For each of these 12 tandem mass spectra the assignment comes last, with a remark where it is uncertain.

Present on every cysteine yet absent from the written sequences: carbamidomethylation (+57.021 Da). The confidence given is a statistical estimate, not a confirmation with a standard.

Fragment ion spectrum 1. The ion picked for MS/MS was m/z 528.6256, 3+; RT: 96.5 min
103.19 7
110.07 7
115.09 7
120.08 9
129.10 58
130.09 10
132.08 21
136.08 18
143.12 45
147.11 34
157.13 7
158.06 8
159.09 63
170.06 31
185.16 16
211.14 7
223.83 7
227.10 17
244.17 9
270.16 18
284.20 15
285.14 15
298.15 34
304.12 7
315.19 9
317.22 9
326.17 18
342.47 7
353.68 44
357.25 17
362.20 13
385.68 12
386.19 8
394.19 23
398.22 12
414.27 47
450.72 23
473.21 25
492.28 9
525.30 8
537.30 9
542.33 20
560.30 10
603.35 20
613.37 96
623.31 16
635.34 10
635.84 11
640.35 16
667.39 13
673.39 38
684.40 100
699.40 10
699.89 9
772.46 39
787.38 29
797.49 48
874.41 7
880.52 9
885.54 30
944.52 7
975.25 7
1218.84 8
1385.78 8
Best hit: WKPEVM[Oxidation]IAAQGPLK, almost certain, 99%
Precursor error: +0.5 ppm
Backbone bonds with an ion: 10 of 13
Observed mass: 1582.855 Da
Peak identities: y1-18 = 129.10, y1-17 = 130.09, y1 = 147.11, immonium W = 159.09, int PL = 211.14, int PE = 227.10, b2-17 = 298.15, int PEV = 326.17, y3 = 357.25, b6-17^2 = 385.68, b6^2 = 394.19, y4 = 414.27, int PEVM[Oxidation] = 473.21, y5-17 = 525.30, y5 = 542.33, y12-64^2 = 603.35, y6 = 613.37, b5-17 = 623.31, y12^2 = 635.34, y12^2 iso1 = 635.84, b5 = 640.35, y7 = 684.40, y13^2 = 699.40, b6 = 787.38, y8 = 797.49, y9 = 944.52

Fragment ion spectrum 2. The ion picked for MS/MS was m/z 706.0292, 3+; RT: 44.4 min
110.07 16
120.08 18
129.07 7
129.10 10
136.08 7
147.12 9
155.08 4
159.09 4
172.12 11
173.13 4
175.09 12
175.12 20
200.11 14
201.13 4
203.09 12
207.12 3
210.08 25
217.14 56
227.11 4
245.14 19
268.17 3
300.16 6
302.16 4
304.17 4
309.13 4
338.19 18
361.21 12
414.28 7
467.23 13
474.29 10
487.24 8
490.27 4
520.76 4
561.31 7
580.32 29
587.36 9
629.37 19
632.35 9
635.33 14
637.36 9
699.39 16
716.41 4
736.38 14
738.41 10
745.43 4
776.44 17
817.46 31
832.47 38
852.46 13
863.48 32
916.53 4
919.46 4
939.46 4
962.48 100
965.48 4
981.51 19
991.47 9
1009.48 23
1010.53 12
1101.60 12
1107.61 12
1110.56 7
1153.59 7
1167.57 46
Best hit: KVLYSNMLGEENTYLWR, about even, 60%
Observed mass: 2115.066 Da
Peak identities: y4 = 637.36, y5 = 738.41, b16-18^2 = 962.48

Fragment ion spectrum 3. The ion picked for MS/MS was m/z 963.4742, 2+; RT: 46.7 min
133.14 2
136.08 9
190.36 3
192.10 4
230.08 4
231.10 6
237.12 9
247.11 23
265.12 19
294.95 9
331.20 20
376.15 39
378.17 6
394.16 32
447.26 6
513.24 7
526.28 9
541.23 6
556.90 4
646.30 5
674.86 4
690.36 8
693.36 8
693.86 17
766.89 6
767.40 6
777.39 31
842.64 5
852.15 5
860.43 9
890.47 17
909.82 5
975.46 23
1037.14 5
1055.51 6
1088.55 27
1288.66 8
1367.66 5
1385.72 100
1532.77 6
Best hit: YTEFPTVLDITAEDPSK, almost certain, 99%
Precursor error: +1.7 ppm
Backbone bonds with an ion: 9 of 16
Observed mass: 1924.934 Da
Peak identities: immonium Y = 136.08, int TE = 231.10, a2 = 237.12, b2-18 = 247.11, b2 = 265.12, y3 = 331.20, b3-18 = 376.15, int TEF = 378.17, b3 = 394.16, int PTVLD = 526.28, b4 = 541.23, y6 = 646.30, y13^2 = 693.36, y14^2 = 766.89, y8 = 860.43, y9 = 975.46, y10 = 1088.55, y12 = 1288.66, y13 = 1385.72, y14 = 1532.77

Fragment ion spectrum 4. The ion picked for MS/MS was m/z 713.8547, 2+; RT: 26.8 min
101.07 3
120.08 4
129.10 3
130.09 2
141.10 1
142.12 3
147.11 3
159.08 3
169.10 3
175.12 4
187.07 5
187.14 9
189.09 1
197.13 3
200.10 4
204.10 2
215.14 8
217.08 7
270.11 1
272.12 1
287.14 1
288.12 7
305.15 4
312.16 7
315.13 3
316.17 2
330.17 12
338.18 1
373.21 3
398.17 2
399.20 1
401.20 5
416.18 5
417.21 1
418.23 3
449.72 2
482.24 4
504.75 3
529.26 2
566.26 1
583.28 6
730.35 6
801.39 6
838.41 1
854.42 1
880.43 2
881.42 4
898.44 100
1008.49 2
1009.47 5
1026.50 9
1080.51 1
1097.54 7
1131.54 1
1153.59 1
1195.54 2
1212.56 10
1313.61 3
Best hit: ITDAQPAFTGSYR, almost certain, 99%
Precursor error: +4.2 ppm
Backbone bonds with an ion: 11 of 12
Observed mass: 1425.695 Da
Peak identities: immonium Q = 101.07, immonium F = 120.08, int PA-28 = 141.10, int TG = 159.08, int PA = 169.10, y1 = 175.12, int DA = 187.07, a2 = 187.14, int TD-28 = 189.09, b2-18 = 197.13, int AQ = 200.10, b2 = 215.14, int TD = 217.08, int TDA-18 = 270.11, int TDA = 288.12, b3-18 = 312.16, int DAQ = 315.13, int PAF = 316.17, b3 = 330.17, y2 = 338.18, a4 = 373.21, b4 = 401.20, int TDAQ = 416.18, int PAFT = 417.21, y8^2 = 449.72, y4 = 482.24, y9-18^2 = 504.75, b5 = 529.26, y5-17 = 566.26, y5 = 583.28, y6 = 730.35, y7 = 801.39, y8-18 = 880.43, y8-17 = 881.42, y8 = 898.44, y9-18 = 1008.49, y9-17 = 1009.47, y9 = 1026.50, y10-17 = 1080.51, y10 = 1097.54, y11-17 = 1195.54, y11 = 1212.56, y12 = 1313.61

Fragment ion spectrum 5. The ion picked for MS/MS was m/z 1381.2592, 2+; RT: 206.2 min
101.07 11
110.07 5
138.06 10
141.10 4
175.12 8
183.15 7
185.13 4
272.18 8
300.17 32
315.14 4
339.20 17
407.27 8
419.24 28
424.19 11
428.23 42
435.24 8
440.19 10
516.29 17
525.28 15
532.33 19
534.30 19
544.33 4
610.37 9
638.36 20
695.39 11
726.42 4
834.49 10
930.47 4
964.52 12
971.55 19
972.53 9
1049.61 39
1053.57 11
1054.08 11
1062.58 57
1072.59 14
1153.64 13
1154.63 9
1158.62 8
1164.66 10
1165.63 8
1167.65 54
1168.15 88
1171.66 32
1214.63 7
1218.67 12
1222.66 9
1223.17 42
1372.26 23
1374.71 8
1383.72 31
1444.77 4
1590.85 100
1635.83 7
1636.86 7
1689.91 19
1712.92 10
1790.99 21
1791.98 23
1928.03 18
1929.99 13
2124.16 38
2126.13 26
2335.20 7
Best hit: LWQPIPVHTVPLSEDQLLYLPFR, almost certain, 99%
Precursor error: +1.3 ppm
Backbone bonds with an ion: 13 of 22
Observed mass: 2760.504 Da
Peak identities: immonium Q = 101.07, immonium H = 110.07, y1 = 175.12, a2 = 272.18, b2 = 300.17, int WQ = 315.14, int QPI = 339.20, int PIPV = 407.27, y3 = 419.24, b3 = 428.23, int PVHT = 435.24, b4 = 525.28, y4 = 532.33, int PVHTV = 534.30, int PIPVH = 544.33, a5 = 610.37, b5 = 638.36, y5 = 695.39, b7 = 834.49, y16^2 = 964.52, b8 = 971.55, y8 = 1049.61, y18-18^2 = 1053.57, y18^2 = 1062.58, b9 = 1072.59, b10-18 = 1153.64, b10-17 = 1154.63, y20^2 = 1167.65, y20^2 iso1 = 1168.15, b10 = 1171.66, y21-18^2 = 1222.66, y21-17^2 = 1223.17, prec-18^2 = 1372.26, y13 = 1590.85, y14 = 1689.91, b15 = 1712.92, y16 = 1928.03, y18 = 2124.16

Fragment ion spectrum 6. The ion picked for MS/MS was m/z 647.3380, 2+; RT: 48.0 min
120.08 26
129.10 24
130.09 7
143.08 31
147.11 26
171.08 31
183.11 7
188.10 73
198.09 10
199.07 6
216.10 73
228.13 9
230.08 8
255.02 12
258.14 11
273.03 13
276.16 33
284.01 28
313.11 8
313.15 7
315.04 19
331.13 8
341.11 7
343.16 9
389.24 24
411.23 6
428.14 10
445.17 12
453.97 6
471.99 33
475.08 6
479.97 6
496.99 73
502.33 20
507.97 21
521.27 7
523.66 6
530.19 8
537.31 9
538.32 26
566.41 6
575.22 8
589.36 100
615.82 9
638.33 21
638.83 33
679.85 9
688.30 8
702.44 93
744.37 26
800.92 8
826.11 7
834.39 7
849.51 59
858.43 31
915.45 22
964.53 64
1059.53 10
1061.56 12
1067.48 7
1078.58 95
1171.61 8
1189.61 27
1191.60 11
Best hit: NTNDFLSLLEK, almost certain, 99%
Precursor error: +0.2 ppm
Backbone bonds with an ion: 9 of 10
Observed mass: 1292.661 Da
Peak identities: immonium F = 120.08, y1-18 = 129.10, y1-17 = 130.09, y1 = 147.11, a2 = 188.10, b2-18 = 198.09, b2-17 = 199.07, b2 = 216.10, int ND = 230.08, y2-18 = 258.14, y2 = 276.16, b3-17 = 313.11, int TND = 331.13, y3 = 389.24, b4-17 = 428.14, b4 = 445.17, y4 = 502.33, y5 = 589.36, prec-18^2 = 638.33, prec-17^2 = 638.83, b6-17 = 688.30, y6 = 702.44, y7 = 849.51, y8 = 964.53, y9-17 = 1061.56, y9 = 1078.58

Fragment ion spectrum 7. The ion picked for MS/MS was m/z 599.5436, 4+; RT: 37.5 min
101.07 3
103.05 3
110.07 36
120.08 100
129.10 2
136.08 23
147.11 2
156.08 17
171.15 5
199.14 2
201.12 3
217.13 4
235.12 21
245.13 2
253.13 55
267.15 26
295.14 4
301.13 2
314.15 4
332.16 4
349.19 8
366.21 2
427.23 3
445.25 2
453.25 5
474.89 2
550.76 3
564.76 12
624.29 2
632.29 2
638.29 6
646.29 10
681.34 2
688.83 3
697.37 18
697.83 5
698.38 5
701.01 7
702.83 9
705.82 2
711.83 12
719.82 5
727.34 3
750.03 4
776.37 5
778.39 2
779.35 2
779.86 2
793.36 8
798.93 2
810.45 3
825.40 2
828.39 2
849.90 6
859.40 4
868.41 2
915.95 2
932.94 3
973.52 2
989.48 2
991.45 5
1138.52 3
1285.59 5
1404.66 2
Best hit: FFTREPQDTYHYLPFSLPH, almost certain, 99%
Precursor error: +0.8 ppm
Backbone bonds with an ion: 12 of 18
Observed mass: 2394.145 Da
Peak identities: immonium Q = 101.07, immonium H = 110.07, immonium F = 120.08, immonium Y = 136.08, y1 = 156.08, int SL = 201.12, int PF-28 = 217.13, y2-18 = 235.12, int PF = 245.13, y2 = 253.13, a2 = 267.15, b2 = 295.14, int YH = 301.13, int PFS-18 = 314.15, int PFS = 332.16, y6^2 = 349.19, y3 = 366.21, int LPFS = 445.25, y4 = 453.25, b11^3 = 474.89, b5 = 681.34, y6 = 697.37, y17^3 = 701.01, b11^2 = 711.83, y18^3 = 750.03, b6 = 778.39, b12^2 = 793.36, y7 = 810.45, b13^2 = 849.90, y8 = 973.52, b10 = 1285.59

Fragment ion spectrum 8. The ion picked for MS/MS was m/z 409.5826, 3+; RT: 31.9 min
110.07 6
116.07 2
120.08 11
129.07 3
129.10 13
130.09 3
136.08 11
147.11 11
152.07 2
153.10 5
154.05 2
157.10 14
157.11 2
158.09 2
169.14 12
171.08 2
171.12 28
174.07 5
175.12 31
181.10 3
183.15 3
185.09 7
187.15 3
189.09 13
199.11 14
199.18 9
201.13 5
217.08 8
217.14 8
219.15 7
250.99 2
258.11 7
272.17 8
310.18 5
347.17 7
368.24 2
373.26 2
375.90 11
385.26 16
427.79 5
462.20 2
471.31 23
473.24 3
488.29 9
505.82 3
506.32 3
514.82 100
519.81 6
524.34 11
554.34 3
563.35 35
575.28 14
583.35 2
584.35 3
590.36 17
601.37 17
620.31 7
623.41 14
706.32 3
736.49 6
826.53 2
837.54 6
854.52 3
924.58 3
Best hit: TPSSTLVRPIR, almost certain, 99%
Precursor error: +9.5 ppm
Backbone bonds with an ion: 6 of 10
Observed mass: 1225.726 Da
Peak identities: int PS-28 = 157.10, y1-18 = 157.11, y1-17 = 158.09, int ST-18 = 171.08, a2 = 171.12, y1 = 175.12, b2-18 = 181.10, int PS = 185.09, int ST = 189.09, b2 = 199.11, y3-17 = 368.24, y10^3 = 375.90, y3 = 385.26, y7^2 = 427.79, y8^2 = 471.31, y9-18^2 = 505.82, y9-18^2 iso1 = 506.32, y9^2 = 514.82, y4-17 = 524.34, y10-18^2 = 554.34, y10^2 = 563.35, y5-17 = 623.41, y6-17 = 736.49, y7-17 = 837.54, y8-17 = 924.58

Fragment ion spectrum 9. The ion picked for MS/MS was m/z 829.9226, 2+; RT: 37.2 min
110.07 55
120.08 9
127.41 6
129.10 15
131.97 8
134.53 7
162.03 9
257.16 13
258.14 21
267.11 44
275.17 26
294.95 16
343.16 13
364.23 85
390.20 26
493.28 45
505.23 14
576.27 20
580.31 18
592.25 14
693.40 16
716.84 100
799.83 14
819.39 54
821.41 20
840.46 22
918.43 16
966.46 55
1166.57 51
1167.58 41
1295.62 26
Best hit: LLHESLFGSVADDQK, almost certain, 99%
Precursor error: -0.3 ppm
Backbone bonds with an ion: 10 of 14
Observed mass: 1657.831 Da
Peak identities: immonium H = 110.07, immonium F = 120.08, y1-18 = 129.10, y2-18 = 257.16, y2-17 = 258.14, int HE = 267.11, y2 = 275.17, b3 = 364.23, y3 = 390.20, b4 = 493.28, y4 = 505.23, y5 = 576.27, b5 = 580.31, b6 = 693.40, y13^2 = 716.84, y8 = 819.39, prec-17^2 = 821.41, b7 = 840.46, y9 = 966.46, y11 = 1166.57, y12 = 1295.62

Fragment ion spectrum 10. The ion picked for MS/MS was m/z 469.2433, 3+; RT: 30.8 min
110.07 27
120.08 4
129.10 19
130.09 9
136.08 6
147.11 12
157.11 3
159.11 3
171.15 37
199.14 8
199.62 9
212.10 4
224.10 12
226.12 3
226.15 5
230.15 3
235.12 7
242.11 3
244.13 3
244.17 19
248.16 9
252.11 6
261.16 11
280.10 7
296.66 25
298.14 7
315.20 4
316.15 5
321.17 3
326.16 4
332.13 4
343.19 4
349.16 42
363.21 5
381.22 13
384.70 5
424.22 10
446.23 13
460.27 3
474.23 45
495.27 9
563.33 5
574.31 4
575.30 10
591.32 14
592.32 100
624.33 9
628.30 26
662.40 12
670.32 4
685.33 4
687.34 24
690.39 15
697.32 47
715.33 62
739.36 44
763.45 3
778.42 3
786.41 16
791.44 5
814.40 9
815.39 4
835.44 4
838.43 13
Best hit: RWMPGSVPNHPK, almost certain, 99%
Precursor error: -0.3 ppm
Backbone bonds with an ion: 10 of 11
Observed mass: 1404.708 Da
Peak identities: immonium H = 110.07, y1-18 = 129.10, y1-17 = 130.09, y1 = 147.11, int PN = 212.10, int PGS-18 = 224.10, int GSV-18 = 226.12, y2-18 = 226.15, int HP = 235.12, int PGS = 242.11, int GSV = 244.13, y2 = 244.17, int NH = 252.11, y5^2 = 296.66, b2-17 = 326.16, b2 = 343.19, b6-18^2 = 349.16, y3-18 = 363.21, y3 = 381.22, a3 = 446.23, b3 = 474.23, y4 = 495.27, y5-17 = 575.30, y5 = 592.32, b5 = 628.30, a6 = 687.34, b6-18 = 697.32, b6 = 715.33, y7 = 778.42, a7 = 786.41, b7 = 814.40, y8 = 835.44

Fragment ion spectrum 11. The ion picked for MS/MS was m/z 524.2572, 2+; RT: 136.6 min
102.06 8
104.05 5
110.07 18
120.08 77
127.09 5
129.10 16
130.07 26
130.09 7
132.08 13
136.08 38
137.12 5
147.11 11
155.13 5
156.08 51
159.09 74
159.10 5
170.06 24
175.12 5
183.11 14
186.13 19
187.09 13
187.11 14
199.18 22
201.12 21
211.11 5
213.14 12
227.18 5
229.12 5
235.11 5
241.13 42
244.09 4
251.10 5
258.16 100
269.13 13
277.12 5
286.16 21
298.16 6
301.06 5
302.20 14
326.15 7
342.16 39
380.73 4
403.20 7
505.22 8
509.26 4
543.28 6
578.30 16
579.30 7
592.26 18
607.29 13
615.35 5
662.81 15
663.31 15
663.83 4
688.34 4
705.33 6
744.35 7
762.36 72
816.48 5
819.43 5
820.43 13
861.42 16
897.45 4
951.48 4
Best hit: WVGLSYWH, almost certain, 99%
Precursor error: +2.3 ppm
Backbone bonds with an ion: 7 of 7
Observed mass: 1046.500 Da
Peak identities: immonium H = 110.07, immonium Y = 136.08, y1 = 156.08, immonium W = 159.09, int LS-18 = 183.11, int LS = 201.12, int SY = 251.10, a2 = 258.16, b2 = 286.16, y2 = 342.16, y3 = 505.22, y4 = 592.26, b6-18 = 688.34, y5 = 705.33, y6-18 = 744.35, y6 = 762.36, y7 = 861.42

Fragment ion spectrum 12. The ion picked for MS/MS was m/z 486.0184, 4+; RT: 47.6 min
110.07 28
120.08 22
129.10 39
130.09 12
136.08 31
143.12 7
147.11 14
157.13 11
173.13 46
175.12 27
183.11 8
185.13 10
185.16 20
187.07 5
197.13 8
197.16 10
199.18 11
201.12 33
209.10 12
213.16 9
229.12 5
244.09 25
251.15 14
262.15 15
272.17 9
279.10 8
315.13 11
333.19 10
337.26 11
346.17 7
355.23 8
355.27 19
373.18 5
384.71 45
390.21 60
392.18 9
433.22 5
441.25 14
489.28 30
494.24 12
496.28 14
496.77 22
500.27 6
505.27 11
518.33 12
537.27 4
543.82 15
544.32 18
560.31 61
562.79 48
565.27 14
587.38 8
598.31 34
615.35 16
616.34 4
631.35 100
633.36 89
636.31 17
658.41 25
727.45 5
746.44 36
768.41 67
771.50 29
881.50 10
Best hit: KLLYDLADQLHAAVGASR, almost certain, 99%
Precursor error: -1.8 ppm
Backbone bonds with an ion: 14 of 17
Observed mass: 1940.044 Da
Peak identities: immonium H = 110.07, immonium Y = 136.08, int LA-28 = 157.13, y1 = 175.12, int LA = 185.13, int AD = 187.07, int DL-28 = 201.12, int HA = 209.10, int DL = 229.12, int DQ = 244.09, int LH = 251.15, y2 = 262.15, int YD = 279.10, int ADQ = 315.13, y3 = 333.19, b3-18 = 337.26, b3 = 355.27, y4-17 = 373.18, y8^2 = 384.71, y4 = 390.21, int LYD = 392.18, y9^2 = 441.25, y5 = 489.28, int DQLH = 494.24, y10-18^2 = 496.28, y10-17^2 = 496.77, b4 = 518.33, y6 = 560.31, y11^2 = 562.79, y12^2 = 598.31, b5-18 = 615.35, b5-17 = 616.34, y7 = 631.35, b5 = 633.36, b6 = 746.44, y8 = 768.41, y9 = 881.50

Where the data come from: This sample is of Homo sapiens origin. Spectra were acquired by HCD fragmentation.